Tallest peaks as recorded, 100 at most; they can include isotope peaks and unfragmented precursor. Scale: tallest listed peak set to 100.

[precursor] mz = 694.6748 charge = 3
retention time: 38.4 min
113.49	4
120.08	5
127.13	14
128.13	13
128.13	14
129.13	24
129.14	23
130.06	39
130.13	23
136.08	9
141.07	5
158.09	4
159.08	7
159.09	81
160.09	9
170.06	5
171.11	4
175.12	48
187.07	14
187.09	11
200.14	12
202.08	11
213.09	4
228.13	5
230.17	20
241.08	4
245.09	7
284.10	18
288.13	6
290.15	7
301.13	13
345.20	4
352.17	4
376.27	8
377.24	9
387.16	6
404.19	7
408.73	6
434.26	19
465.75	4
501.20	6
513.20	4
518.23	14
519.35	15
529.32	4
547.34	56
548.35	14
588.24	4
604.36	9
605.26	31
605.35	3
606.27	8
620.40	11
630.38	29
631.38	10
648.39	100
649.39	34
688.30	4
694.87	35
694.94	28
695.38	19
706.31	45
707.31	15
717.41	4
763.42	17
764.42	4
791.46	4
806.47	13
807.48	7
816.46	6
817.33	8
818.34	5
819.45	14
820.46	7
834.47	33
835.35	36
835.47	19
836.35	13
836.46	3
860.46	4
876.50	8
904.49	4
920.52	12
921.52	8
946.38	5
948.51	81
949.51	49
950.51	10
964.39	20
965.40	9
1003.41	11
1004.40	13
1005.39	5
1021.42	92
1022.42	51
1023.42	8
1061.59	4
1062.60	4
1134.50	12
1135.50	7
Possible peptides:
1. [+229.1629]-FGLTWNIGEETSNNDR	99%
PTMs: a TMT 6/10/11-plex tag on the N-terminus | Molecular formula: C87[13C]4H137N24[15N]O31 | Calculated mass: 2081.0017 Da | Precursor mass error: +0.4 ppm | Source protein: Type IX secretion system outer membrane channel protein PorV (porV, A0A411DIV8) | Location: 372-387 | Residues the ladder does not order: none
Ion assignments:
175.12 → y1
290.15 → y2
404.19 → y3
518.23 → y4
605.26 → y5
706.31 → y6
835.35 → y7
964.39 → y8
1021.42 → y9
1134.50 → y10
377.24 → b1
434.26 → b2
547.34 → b3
648.39 → b4
834.47 → b5
948.51 → b6
1061.59 → b7
158.09 → y1-17
387.16 → y3-17
501.20 → y4-17
588.24 → y5-17
688.30 → y6-18
817.33 → y7-18
946.38 → y8-18
1003.41 → y9-18
1004.40 → y9-17
630.38 → b4-18
816.46 → b5-18
519.35 → a3
620.40 → a4
806.47 → a5
920.52 → a6
159.08 → internal GE-28
171.11 → internal GL
187.07 → internal GE
200.14 → internal NI-28
228.13 → internal NI
288.13 → internal TW
301.13 → internal WN
120.08 → immonium F
159.09 → immonium W
230.17 → whole tag
127.13 → tag reporter
128.13 → tag reporter
128.13 → tag reporter
129.13 → tag reporter
129.14 → tag reporter
130.13 → tag reporter
160.09 → immonium W isotope
548.35 → b3 isotope
606.27 → y5 isotope
631.38 → b4-18 isotope
649.39 → b4 isotope
707.31 → y6 isotope
807.48 → a5 isotope
818.34 → y7-18 isotope
835.47 → b5 isotope
836.35 → y7 isotope
836.46 → b5 2nd isotope
921.52 → a6 isotope
949.51 → b6 isotope
950.51 → b6 2nd isotope
965.40 → y8 isotope
1005.39 → y9-17 isotope
1022.42 → y9 isotope
1023.42 → y9 2nd isotope
1062.60 → b7 isotope
1135.50 → y10 isotope

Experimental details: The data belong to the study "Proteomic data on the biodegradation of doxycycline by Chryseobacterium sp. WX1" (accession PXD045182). Organism(s): Chryseobacterium sp. P567. Conditions of this sample: strain: WX1; material: cells; time: 24 h; medium: doxycycline degradation medium. Proteins were proteolysed with trypsin. Fragment spectra were generated by HCD and measured on Orbitrap Exploris 480.